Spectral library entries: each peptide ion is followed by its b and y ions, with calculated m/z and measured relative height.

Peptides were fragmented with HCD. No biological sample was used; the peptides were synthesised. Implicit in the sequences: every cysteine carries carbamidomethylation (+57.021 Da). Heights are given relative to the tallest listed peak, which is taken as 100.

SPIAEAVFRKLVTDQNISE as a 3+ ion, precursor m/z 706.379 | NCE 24
148.060 37 y1
185.092 7 b2
235.092 100 y2
298.176 8 b3
348.177 4 y3
369.213 5 b4
462.219 1 y4
498.256 3 b5
569.293 3 b6
590.278 1 y5
606.859 1 b11++
656.393 5 b12++
668.361 4 b7
764.430 5 b14++
774.923 2 y13++
810.441 3 y14++
815.430 2 b8
828.459 8 b15++
874.963 6 y15++
885.481 69 b16++
910.481 15 y16++
942.023 80 b17++
967.023 9 y17++
971.531 2 b9
985.539 23 b18++

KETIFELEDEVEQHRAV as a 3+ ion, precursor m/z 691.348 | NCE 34
118.086 6 y1
189.123 2 y2
241.645 9 y4++
258.145 23 b2
305.675 3 y5++
345.224 38 y3
359.193 11 b3
370.196 10 y6++
374.697 2 b6++
419.730 16 y7++
472.277 18 b4
482.283 61 y4
484.251 9 y8++
541.765 9 y9++
606.286 10 y10++
610.342 64 y5
619.345 14 b5
662.828 16 y11++
727.350 8 y12++
739.385 100 y6
748.388 38 b6
800.884 21 y13++
838.453 42 y7
857.426 7 y14++
861.472 19 b7
907.950 8 y15++
967.496 24 y8
972.471 6 y16++
990.514 7 b8
1082.522 36 y9
1105.541 16 b9
1211.565 26 y10
1234.584 9 b10
1324.649 11 y11
1453.692 2 y12

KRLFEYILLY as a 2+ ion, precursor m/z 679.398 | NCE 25
182.081 11 y1
285.203 1 b2
295.165 36 y2
398.287 1 b3
408.249 6 y3
419.235 2 b6++
475.777 29 b7++
532.319 99 b8++
545.356 2 b4
588.861 100 b9++
674.398 4 b5
837.462 4 b6
950.546 23 b7
1063.630 36 b8
1176.714 5 b9